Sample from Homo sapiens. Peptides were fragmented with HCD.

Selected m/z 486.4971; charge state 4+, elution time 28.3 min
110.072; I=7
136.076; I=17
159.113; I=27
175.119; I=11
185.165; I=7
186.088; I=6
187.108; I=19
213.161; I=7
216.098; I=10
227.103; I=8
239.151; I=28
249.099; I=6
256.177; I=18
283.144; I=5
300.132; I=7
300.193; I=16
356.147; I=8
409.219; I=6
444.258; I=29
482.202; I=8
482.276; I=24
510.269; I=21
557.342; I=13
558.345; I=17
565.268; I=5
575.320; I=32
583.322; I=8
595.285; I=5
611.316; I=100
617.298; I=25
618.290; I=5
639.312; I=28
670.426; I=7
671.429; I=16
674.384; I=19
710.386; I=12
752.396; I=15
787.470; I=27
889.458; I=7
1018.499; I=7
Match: VRPEEVSQEHIETAYR (99%)
Formula: C83H131N25O29
Precursor mass error: +2.5 ppm
Matched intensity: 65%
Bond coverage: 11 of 15
From protein: Ubiquitin carboxyl-terminal hydrolase 48 (USP48, Q86UV5)
Neutral mass: 1941.959 Da
Order not fixed by the main ion series: V1-R2, P3-E4, S7-Q8, A14-Y15
Interpreted peaks: 611.316 [b5] | 639.312 [y5] | 239.151 [b2-17] | 159.113 [int(VS-28)] | 617.298 [y10^2] | 482.276 [b4] | 510.269 [y4] | 187.108 [int(VS)] | 256.177 [b2] | 136.076 [Y immonium] | 752.396 [y6] | 710.386 [b6] | 175.119 [y1] | 216.098 [int(SQ)] | 583.322 [a5] | 482.202 [int(SQEH)] | 356.147 [int(PEE)] | 227.103 [int(PE)] | 889.458 [y7] | 110.072 [H immonium] | 1018.499 [y8] | 409.219 [y3] | 565.268 [y9-17^2]